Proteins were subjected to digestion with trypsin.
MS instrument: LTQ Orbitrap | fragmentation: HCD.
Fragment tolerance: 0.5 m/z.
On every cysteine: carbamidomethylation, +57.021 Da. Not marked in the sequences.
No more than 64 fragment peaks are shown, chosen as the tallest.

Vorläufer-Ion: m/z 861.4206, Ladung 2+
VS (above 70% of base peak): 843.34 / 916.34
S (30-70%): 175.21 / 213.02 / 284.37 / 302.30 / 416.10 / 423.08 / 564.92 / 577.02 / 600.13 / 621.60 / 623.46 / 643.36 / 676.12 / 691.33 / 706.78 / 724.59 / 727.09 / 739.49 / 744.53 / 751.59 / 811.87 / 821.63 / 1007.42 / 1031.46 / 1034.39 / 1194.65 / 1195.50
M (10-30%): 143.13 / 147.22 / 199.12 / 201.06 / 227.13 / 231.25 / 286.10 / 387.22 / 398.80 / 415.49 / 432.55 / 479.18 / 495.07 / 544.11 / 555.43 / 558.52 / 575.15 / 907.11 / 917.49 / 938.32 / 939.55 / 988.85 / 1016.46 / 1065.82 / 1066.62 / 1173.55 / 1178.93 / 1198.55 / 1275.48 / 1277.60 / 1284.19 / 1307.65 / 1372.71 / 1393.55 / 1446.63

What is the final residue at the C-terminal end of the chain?
Lysine, symbol K.

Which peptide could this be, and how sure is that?
ETALLYDPQTSANGNK (very strong)

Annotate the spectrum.
y(1) +K = 147.22, y(9) = 916.34, y(10) +D = 1031.46, y(11) +Y = 1194.65, y(12) +L = 1307.65, b(2) +ET = 231.25, b(2)-H2O = 213.02, a(4) = 387.22, y(7) or b(6) = 691.33, y(9) 13C = 917.49, y(11) 13C = 1195.50